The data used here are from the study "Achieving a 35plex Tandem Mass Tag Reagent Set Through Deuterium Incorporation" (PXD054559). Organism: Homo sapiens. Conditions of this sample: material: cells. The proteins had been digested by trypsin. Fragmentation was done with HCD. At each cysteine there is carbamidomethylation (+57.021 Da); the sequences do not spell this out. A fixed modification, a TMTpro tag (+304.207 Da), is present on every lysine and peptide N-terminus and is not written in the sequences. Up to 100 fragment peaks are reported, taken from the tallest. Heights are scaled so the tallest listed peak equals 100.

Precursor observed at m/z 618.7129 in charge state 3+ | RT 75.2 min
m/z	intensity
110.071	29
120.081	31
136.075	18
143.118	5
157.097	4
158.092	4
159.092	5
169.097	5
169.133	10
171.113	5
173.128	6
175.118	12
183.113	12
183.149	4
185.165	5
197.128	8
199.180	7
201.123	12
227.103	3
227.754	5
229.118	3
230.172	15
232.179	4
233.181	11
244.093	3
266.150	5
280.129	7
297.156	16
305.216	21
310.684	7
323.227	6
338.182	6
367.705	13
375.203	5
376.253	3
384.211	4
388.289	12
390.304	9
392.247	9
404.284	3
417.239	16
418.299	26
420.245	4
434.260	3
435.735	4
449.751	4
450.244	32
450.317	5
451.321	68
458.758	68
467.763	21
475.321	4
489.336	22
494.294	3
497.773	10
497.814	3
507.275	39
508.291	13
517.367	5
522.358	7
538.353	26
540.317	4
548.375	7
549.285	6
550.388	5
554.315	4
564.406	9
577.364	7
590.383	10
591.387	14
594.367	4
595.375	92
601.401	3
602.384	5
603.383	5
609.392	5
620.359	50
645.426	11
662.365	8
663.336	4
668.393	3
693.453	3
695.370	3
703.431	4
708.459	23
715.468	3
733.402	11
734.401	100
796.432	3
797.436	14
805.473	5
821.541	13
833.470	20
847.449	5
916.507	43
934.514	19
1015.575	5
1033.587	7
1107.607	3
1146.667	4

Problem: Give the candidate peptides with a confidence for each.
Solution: SDINVTVLIGSK
Assignment confidence: 99%
Lower-ranked matches: none found

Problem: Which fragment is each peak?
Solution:
- 143.118: internal IG-CO
- 171.113: internal IG
- 173.128: internal VT-CO
- 183.113: internal VT-H2O
- 201.123: internal VT
- 229.118: internal DI
- 305.216: whole tag
- 392.247: b1
- 451.321: y1
- 507.275: b2
- 538.353: y2
- 577.364: y3-H2O
- 595.375: y3
- 620.359: b3
- 708.459: y4
- 734.401: b4
- 805.473: a5
- 821.541: y5
- 833.470: b5
- 916.507: b6-H2O
- 934.514: b6
- 1015.575: b7-H2O
- 1033.587: b7
- 1146.667: b8

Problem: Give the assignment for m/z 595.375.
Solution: At m/z 595.375: y3, corresponding to the last 3 residues (GSK), charge 1+.